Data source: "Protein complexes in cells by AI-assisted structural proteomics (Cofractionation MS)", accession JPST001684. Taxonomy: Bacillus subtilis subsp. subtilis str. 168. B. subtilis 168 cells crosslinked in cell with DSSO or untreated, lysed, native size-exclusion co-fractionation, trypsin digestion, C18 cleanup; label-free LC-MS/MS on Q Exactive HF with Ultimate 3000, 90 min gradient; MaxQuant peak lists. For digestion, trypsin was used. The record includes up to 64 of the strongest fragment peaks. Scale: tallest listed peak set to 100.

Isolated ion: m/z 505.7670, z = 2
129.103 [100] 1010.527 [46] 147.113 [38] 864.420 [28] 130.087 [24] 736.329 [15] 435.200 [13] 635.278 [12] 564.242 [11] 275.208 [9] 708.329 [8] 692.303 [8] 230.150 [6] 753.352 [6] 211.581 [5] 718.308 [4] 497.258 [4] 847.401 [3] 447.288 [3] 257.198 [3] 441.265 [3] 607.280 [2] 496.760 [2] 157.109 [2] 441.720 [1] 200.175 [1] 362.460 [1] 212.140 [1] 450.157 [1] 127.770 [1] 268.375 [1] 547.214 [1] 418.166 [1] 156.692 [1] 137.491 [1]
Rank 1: RYDEATKK (firm)
Modifications: none
Calculated monoisotopic mass: 1009.5193 Da
Precursor error: +0.2 ppm
Intensity explained: 89%
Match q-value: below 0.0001
Protein's organism: Bacillus subtilis
Observed mass: 1009.519 Da
Ion assignments: 147.11 (y1); 275.21 (y2); 447.29 (y4); 435.20 (b3); 564.24 (b4); 635.28 (b5); 736.33 (b6); 864.42 (b7); 129.10 (y1-18); 130.09 (y1-17); 257.20 (y2-18); 547.21 (b4-17); 847.40 (b7-17); 607.28 (a5); 708.33 (a6); 496.76 (precursor-18^2); 497.26 (precursor-17^2); 1010.53 (precursor); 212.14 (int TK-18); 230.15 (int TK)